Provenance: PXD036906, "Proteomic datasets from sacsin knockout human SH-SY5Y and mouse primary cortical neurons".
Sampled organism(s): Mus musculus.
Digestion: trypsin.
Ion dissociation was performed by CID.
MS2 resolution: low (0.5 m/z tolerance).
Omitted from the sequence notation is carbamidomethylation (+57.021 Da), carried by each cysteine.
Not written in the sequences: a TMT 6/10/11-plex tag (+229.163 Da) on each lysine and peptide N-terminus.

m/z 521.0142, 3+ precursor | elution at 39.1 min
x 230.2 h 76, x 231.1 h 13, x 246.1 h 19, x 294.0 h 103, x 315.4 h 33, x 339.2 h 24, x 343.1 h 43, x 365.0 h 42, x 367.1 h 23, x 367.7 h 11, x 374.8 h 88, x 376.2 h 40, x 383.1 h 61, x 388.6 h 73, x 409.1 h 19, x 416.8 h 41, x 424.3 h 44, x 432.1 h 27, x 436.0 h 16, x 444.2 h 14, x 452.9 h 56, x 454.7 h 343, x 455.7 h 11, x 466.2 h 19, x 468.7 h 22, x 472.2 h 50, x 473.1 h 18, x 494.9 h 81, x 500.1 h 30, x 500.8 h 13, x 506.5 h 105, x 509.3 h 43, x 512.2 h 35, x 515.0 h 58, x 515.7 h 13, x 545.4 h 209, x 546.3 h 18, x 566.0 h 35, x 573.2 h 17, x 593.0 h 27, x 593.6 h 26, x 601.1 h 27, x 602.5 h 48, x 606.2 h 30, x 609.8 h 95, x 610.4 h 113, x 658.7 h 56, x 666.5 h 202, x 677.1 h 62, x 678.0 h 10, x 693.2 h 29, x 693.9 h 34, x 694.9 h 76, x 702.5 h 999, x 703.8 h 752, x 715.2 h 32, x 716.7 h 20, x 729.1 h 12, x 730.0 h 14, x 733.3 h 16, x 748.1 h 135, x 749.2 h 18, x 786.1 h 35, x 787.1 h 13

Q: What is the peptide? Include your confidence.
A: LETGVVKK
Assignment confidence: secure

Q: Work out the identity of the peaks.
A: y1 (376.2), y5(2+) (494.9), y7(2+) (610.4), b1 (343.1), b2 (472.2), b7(2+) (593.6), y6(2+) or a3 (545.4), b2 iso1 (473.1)

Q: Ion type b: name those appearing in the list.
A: b1, b2 and b7.

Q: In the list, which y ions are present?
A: y1, y5 and y7.

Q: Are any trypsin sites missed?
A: The chain stayed uncut after K7, which makes 1.

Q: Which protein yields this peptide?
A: Neuronal migration protein doublecortin (Dcx, O88809), residues 220 to 227.